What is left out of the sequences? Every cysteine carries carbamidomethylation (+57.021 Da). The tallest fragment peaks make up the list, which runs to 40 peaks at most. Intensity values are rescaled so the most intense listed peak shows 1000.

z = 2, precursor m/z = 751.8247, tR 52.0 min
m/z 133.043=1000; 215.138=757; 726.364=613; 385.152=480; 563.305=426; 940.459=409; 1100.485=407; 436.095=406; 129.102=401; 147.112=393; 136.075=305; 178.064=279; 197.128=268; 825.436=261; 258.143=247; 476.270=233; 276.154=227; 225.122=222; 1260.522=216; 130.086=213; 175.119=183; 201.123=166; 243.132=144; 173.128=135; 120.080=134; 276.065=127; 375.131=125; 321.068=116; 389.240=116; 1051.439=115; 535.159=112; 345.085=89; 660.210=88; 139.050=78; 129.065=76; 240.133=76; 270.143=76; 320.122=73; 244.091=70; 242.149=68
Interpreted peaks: 147.11 -> y1+ +K, 276.15 -> y2+ +E, 389.24 -> y3+ +L, 476.27 -> y4+ +S, 563.31 -> y5+ +S, 726.36 -> y6+ +Y, 825.44 -> y7+ +V, 940.46 -> y8+ +D, 1100.49 -> y9+ +C, 1260.52 -> y10+ +C, 243.13 -> b2+ +EL, 129.10 -> y1-H2O+, 130.09 -> y1-NH3+, 258.14 -> y2-H2O+, 225.12 -> b2-H2O+, 385.15 -> b3-H2O+, 660.21 -> b5-H2O+, 215.14 -> a2+, 173.13 -> internal-SL-CO, 201.12 -> internal-SL, 276.07 -> internal-CD, 321.07 -> internal-CC, 375.13 -> internal-CDV, 436.10 -> internal-CCD, 535.16 -> internal-CCDV, 133.04 -> imm C(cam), 136.08 -> imm Y
Possible sequences: {"ELCCDVYSSLEK": 0.99}
Precursor error: -5.3 ppm
From protein: RING finger protein 17 (Rnf17, Q99MV7)
Protein positions: 328-339
Protein's organism: Mus musculus
Observed mass: 1501.635 Da
Order not shown by the fragments: E1-L2

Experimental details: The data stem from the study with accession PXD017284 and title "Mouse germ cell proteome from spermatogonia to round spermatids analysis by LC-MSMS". The biological material was derived from Mus musculus. Conditions of this sample: material: male germ cells; fraction: fraction 1. Peptides were produced with trypsin as the protease. For these measurements the instrument was Q Exactive HF and fragmentation was done by HCD.